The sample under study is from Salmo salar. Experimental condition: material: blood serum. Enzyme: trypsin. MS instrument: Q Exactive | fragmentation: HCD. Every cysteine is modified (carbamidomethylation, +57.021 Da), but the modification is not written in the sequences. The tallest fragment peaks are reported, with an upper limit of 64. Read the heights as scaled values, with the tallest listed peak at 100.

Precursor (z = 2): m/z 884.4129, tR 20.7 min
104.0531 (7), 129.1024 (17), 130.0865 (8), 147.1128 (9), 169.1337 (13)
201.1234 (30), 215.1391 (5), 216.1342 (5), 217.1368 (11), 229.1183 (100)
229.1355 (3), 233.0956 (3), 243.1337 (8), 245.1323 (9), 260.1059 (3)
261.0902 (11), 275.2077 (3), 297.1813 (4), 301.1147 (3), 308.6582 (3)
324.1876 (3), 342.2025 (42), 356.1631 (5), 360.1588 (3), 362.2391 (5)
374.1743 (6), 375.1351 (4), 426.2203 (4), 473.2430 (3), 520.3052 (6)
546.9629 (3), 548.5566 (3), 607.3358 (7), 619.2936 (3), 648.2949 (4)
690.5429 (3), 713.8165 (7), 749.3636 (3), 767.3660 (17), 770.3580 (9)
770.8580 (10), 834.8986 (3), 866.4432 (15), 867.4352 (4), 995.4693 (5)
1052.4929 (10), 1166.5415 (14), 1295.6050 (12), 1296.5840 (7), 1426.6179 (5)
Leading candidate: VELMENGEVCSSASKK
Chance of being right: 99%
Alternatives: none
Mods: only the fixed ones
Elemental formula: C71H122N20O28S2
Theoretical neutral mass: 1766.8179 Da
Bonds covered: 13 of 15
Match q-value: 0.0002
Measured neutral mass: 1766.811 Da
Fragment assignments: {"229.12": "b2", "342.20": "b3", "201.12": "a2", "129.10": "y1-H2O", "767.37": "y7", "866.44": "y8", "1166.54": "y11", "1295.61": "y12", "217.14": "internal-LM-CO", "261.09": "internal-ME", "1052.49": "y10", "770.86": "y14^2 isotope", "245.13": "internal-LM", "770.36": "y14^2", "147.11": "y1", "243.13": "internal-EL", "130.09": "y1-NH3", "607.34": "y6", "104.05": "Imm-M", "713.82": "y13^2", "520.31": "y5", "374.17": "internal-ELM", "362.24": "y3", "216.13": "internal-SK", "356.16": "internal-ELM-H2O", "1426.62": "y13", "215.14": "internal-EL-CO", "995.47": "y9", "648.29": "y12^2", "375.14": "internal-MEN", "473.24": "b4", "233.10": "internal-ME-CO", "275.21": "y2", "749.36": "y7-H2O", "301.11": "internal-ENG", "260.11": "internal-VC", "324.19": "b3-H2O"}